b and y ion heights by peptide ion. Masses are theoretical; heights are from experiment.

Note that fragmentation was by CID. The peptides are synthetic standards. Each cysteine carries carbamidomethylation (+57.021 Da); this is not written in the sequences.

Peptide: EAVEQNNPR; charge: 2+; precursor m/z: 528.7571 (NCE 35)
175.119 4 y1
201.087 7 b2
272.172 100 y2
300.155 4 b3
314.662 1 y5++
379.183 36 y6++
386.215 33 y3
429.198 54 b4
464.236 4 y8++
500.258 46 y4
557.257 3 b5
628.316 57 y5
671.299 2 b6
757.359 47 y6
785.342 13 b7
856.427 6 y7
882.395 3 b8

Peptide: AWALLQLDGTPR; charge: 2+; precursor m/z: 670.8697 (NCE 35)
258.124 19 b2
272.172 76 y2
329.161 32 b3
373.219 30 y3
430.241 49 y4
442.245 30 b4
542.311 11 y10++
545.268 62 y5
555.329 54 b5
635.351 3 y11++
658.352 51 y6
683.388 22 b6
786.410 92 y7
796.472 51 b7
899.495 68 y8
911.499 43 b8
968.520 35 b9
1012.579 32 y9
1069.568 100 b10
1083.616 35 y10

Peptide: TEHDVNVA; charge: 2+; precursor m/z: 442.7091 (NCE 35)
189.123 3 y2
303.166 2 y3
348.651 2 b6++
398.185 100 b7++
582.252 4 b5
696.295 12 b6
795.363 5 b7

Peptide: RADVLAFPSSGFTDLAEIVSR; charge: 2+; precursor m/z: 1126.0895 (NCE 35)
343.172 13 b3
442.241 7 b4
474.303 17 y4
555.325 6 b5
603.346 3 y5
604.320 2 y11++
626.362 16 b6
674.383 7 y6
675.346 3 b13++
732.859 2 b14++
739.878 2 y14++
773.430 29 b7
787.467 100 y7
789.402 11 b15++
813.412 2 y15++
824.920 2 b16++
848.931 2 y16++
870.483 5 b8
889.441 3 b17++
902.494 5 y8
945.983 2 b18++
957.515 6 b9
995.518 4 b19++
1003.542 5 y9
1012.520 5 y19++
1039.034 4 b20++
1044.547 6 b10
1101.569 8 b11
1150.610 3 y10
1207.632 6 y11
1248.637 5 b12
1294.664 5 y12
1349.685 4 b13
1381.696 5 y13
1464.712 72 b14
1478.749 38 y14
1577.796 4 b15
1625.817 10 y15
1648.833 3 b16
1696.854 6 y16
1777.875 12 b17
1809.938 6 y17
1890.960 3 b18
1909.007 23 y18
1990.028 2 b19

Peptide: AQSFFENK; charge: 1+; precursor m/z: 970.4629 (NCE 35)
287.135 9 b3
390.198 25 y3
434.203 36 b4
537.267 88 y4
581.272 42 b5
684.335 100 y5
710.314 56 b6
771.367 4 y6
824.357 17 b7

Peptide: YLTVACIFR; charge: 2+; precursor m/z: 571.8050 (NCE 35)
175.119 2 y1
277.155 25 b2
322.187 9 y2
333.673 1 y5++
378.202 13 b3
433.731 9 y7++
435.271 4 y3
477.271 5 b4
490.273 2 y8++
548.308 7 b5
595.302 22 y4
666.339 50 y5
708.339 2 b6
765.408 24 y6
821.423 4 b7
866.455 100 y7
968.491 2 b8
979.539 2 y8

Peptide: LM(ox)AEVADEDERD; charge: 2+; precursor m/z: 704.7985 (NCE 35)
261.127 12 b2
290.146 5 y2
332.164 10 b3
419.188 20 y3
461.206 19 b4
474.699 2 y8++
534.215 15 y4
560.275 25 b5
574.739 4 y10++
631.312 21 b6
638.280 51 b11++
648.256 18 y11++
663.258 21 y5
746.339 11 b7
778.285 48 y6
849.322 100 y7
875.382 7 b8
948.391 53 y8
990.408 14 b9
1077.433 21 y9
1119.451 3 b10
1148.470 83 y10

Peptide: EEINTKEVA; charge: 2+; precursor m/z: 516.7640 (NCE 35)
189.123 28 y2
223.634 6 y4++
259.092 22 b2
318.166 4 y3
358.185 4 b6++
372.177 11 b3
387.721 30 y7++
422.706 15 b7++
446.261 57 y4
452.243 6 y8++
472.240 81 b8++
486.219 17 b4
547.309 50 y5
587.267 6 b5
661.352 100 y6
715.362 6 b6
774.436 41 y7
844.405 30 b7
943.473 7 b8

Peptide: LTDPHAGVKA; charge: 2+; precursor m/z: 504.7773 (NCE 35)
215.139 12 b2
218.150 15 y2
291.672 12 y6++
317.218 6 y3
318.161 3 b6++
330.166 21 b3
340.198 31 y7++
346.672 1 b7++
374.240 6 y4
396.206 3 b8++
397.711 36 y8++
427.219 6 b4
445.277 18 y5
448.235 21 y9++
460.253 100 b9++
564.278 6 b5
582.336 5 y6
635.315 5 b6
679.389 77 y7
692.336 3 b7
791.405 32 b8
794.416 50 y8
895.463 5 y9

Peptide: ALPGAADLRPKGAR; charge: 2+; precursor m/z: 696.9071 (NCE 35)
303.178 2 y3
399.259 100 y7++
410.240 2 b5
431.272 1 y4
456.772 2 y8++
481.277 1 b6
492.291 2 y9++
527.809 3 y10++
528.325 32 y5
574.333 11 b12++
596.304 34 b7
604.847 83 y12++
609.851 2 b13++
661.389 3 y13++
684.426 2 y6
797.510 43 y7
865.489 14 b9
912.537 2 y8
983.574 2 y9
1090.637 2 b11
1208.686 2 y12
1218.695 8 b13

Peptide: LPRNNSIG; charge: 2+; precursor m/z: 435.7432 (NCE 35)
189.123 11 y2
276.155 2 y3
298.169 1 b5++
341.685 55 b6++
367.245 4 b3
379.201 19 y7++
390.198 20 y4
398.227 100 b7++
481.288 1 b4
595.331 6 b5
660.342 2 y6
682.363 60 b6
757.395 5 y7

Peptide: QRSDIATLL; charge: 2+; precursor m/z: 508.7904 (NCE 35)
245.186 17 y2
346.234 5 y3
386.701 16 b7++
417.271 4 y4
443.243 100 b8++
487.226 1 b4
600.310 6 b5
671.347 12 b6
772.395 45 b7
885.479 10 b8